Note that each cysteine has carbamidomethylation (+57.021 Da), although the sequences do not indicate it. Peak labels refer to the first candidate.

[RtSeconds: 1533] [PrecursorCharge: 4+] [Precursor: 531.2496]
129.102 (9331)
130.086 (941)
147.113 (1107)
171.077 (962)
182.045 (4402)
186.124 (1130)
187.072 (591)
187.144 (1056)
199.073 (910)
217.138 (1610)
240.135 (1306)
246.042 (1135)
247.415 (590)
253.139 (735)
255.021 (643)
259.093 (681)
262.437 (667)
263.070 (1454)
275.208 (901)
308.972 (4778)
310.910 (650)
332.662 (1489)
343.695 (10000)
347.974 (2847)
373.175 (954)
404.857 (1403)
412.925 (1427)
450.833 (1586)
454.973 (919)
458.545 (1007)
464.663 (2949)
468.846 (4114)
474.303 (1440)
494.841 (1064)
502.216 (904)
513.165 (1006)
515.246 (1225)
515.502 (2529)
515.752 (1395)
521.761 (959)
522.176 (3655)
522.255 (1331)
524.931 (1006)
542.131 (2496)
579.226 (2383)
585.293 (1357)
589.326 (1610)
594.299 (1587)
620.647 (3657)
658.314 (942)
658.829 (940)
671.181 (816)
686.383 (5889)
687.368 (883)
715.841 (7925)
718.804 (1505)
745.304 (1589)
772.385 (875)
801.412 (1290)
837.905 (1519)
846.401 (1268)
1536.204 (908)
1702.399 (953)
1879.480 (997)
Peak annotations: 129.102: y1-H2O; 130.086: y1-NH3; 147.113: y1; 199.073: b2-CH4SO; 263.070: b2; 275.208: y2; 343.695: y6++; 474.303: y4; 502.216: internal-EEKD; 579.226: b5; 585.293: y10-H2O++; 589.326: y5; 594.299: y10++; 620.647: y17+++; 686.383: y6; 715.841: y13++; 718.804: b13++; 772.385: y14++; 801.412: y7; 837.905: y15++
Best match: DM[Oxidation]GKMLGGEEEKDPDAQKK, confident
Modified residues: oxidation on M2
Calculated mass: 2120.9718 Da
Precursor error: -1.2 ppm
Source protein: Complexin-2 (CPLX2, Q6PUV4)
Location: 15-33
Neutral mass: 2120.969 Da

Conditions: The analysed material came from Homo sapiens. Digestion was done with trypsin. Which fragmentation method? HCD.